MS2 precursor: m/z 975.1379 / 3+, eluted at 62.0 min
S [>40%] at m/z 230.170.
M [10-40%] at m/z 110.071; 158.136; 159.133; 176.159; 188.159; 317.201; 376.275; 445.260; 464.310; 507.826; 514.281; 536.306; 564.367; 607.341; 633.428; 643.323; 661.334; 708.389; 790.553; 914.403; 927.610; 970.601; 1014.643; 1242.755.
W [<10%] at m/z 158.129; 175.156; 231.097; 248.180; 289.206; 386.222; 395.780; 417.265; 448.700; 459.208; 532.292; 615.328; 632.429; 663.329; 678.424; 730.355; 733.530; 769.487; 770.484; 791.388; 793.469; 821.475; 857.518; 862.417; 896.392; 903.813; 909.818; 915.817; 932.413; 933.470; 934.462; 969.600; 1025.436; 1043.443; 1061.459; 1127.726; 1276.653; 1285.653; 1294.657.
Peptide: (+229.16)-SQSES(+79.97)SDEVT(+79.97)ELDLSHGK(+229.16)K(+229.16), 0.55 or (+229.16)-SQSESS(+79.97)DEVT(+79.97)ELDLSHGK(+229.16)K(+229.16), 0.35 or (+229.16)-SQSES(+79.97)S(+79.97)DEVTELDLSHGK(+229.16)K(+229.16), 0.05
Species: Homo sapiens
Annotation under the best match:
| m/z | ion |
|---|---|
| 230.17 | cleaved tag |
| 790.55 | y3 |
| 376.28 | y1 |
| 564.37 | y6++ |
| 643.32 | b4-H2O |
| 110.07 | immonium H |
| 317.20 | b1 |
| 445.26 | b2 |
| 514.28 | b3-H2O |
| 464.31 | y4++ |
| 1014.64 | y5 |
| 927.61 | y4 |
| 507.83 | y5++ |
| 661.33 | b4 |
| 1242.76 | y7 |
| 1127.73 | y6 |
| 417.27 | a2 |
| 932.41 | b7-H3PO4 |
| 289.21 | a1 |
| 733.53 | y2 |
| 532.29 | b3 |
| 730.36 | b5-H3PO4 |
| 395.78 | y3++ |
| 678.42 | y8++ |
| 1061.46 | b8-H3PO4 |

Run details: Sample source (organism): Homo sapiens. Experimental condition: strain: KKU-100; material: biliary tract cancer cells; extract: IMAC phosphopeptide enrichment. The enzyme used for digestion was trypsin. Acquired on Q Exactive.